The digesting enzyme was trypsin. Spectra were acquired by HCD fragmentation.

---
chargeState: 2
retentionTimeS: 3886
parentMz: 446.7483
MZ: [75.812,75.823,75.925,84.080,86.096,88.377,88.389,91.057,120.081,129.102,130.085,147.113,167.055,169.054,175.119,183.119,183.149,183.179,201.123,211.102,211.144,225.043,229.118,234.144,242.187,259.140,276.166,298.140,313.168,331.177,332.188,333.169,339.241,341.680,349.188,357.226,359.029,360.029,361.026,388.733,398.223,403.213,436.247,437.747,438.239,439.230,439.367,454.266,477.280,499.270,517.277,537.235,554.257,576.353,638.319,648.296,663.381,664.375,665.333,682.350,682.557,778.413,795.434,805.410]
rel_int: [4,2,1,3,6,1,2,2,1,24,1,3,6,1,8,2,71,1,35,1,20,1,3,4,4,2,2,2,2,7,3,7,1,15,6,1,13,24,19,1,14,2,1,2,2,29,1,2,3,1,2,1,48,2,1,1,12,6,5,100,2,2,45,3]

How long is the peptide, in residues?
It contains 7 residues.

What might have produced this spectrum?
PLKDYTR - confident, 99%

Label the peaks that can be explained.
Imm-K-NH3 = 84.080; Imm-L/I = 86.096; y1 = 175.119; a2 = 183.149; b2 = 211.144; int(LK) = 242.187; y2-NH3 = 259.140; y2 = 276.166; y5-NH3^2 = 333.169; b3 = 339.241; y5^2 = 341.680; y6^2 = 398.223; p-H2O^2 = 437.747; p-NH3^2 = 438.239; y3 = 439.230; b4 = 454.266; y4-NH3 = 537.235; y4 = 554.257; y5-NH3 = 665.333; y5 = 682.350; y6-NH3 = 778.413; y6 = 795.434

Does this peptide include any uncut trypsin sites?
n = 1; after K3.

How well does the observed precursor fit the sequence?
Error in ppm: +0.7 (calculated m/z 446.7480).